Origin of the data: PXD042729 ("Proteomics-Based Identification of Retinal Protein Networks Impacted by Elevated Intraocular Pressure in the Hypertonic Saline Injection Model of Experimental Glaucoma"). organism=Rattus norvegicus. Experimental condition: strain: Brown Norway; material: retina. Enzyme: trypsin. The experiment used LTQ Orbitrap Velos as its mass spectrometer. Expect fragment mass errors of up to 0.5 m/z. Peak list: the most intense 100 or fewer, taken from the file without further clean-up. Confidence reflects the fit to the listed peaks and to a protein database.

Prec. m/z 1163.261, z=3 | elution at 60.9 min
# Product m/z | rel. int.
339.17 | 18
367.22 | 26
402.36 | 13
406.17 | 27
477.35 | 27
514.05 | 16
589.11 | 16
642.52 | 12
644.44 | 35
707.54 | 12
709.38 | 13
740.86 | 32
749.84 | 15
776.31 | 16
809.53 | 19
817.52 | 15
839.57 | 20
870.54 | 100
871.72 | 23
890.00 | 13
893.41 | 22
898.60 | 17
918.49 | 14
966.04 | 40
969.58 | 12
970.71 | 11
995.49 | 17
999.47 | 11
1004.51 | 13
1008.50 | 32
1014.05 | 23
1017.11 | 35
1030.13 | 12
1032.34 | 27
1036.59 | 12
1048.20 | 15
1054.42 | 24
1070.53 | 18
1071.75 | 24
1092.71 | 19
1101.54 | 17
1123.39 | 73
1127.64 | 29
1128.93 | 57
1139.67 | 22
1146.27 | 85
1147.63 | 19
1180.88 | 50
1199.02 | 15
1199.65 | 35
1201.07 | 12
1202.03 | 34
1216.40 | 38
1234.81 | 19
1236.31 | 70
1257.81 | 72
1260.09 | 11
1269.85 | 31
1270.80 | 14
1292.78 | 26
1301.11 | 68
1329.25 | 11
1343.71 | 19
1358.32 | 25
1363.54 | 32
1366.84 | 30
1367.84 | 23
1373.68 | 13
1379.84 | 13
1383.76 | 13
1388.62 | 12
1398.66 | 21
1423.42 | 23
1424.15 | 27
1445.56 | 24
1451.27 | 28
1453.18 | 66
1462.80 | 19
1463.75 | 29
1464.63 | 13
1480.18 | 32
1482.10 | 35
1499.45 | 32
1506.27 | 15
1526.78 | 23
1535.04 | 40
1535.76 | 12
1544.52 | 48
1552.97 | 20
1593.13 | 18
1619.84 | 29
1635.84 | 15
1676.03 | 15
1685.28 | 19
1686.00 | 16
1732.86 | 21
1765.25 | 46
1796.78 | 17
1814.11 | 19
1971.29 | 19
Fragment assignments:
y3 +NLR: 402.36
y5 +LE: 644.44
y7 +IL: 870.54
y8 +V: 969.58
y9 +T: 1070.53
y12 +AAG: 1269.85
y13 +P: 1366.84
y14(2+) +N: 740.86
y23(2+): 1199.65
y25(2+) +C[Carbamidomethyl]V: 1329.25
b10: 1147.63
b11 +S: 1234.81
b12 +E: 1363.54
b13 +V: 1462.80
b22(2+): 1180.88
b24(2+) +GT: 1260.09
y14-NH3: 1463.75
b18-H2O(2+): 995.49
b18(2+) or y19-H2O(2+): 1004.51
y10 or y21(2+): 1127.64
y7 isotope: 871.72
y12 isotope: 1270.80
y13 isotope: 1367.84
y14-NH3 isotope: 1464.63
Leading candidate: DVLFLKDC[Carbamidomethyl]VGSEVENAC[Carbamidomethyl]ANPAAGTVILLENLR
Confidence: almost certain, 99%
Other candidates: n/a
Mods: carbamidomethylation on C8 and carbamidomethylation on C17; Explained intensity: 24%; Backbone bonds with an ion: 15 of 31; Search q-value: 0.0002; Residues whose order the peaks leave open: D1-D7, C8-V9, E14-A18, L28-E29, N30-R32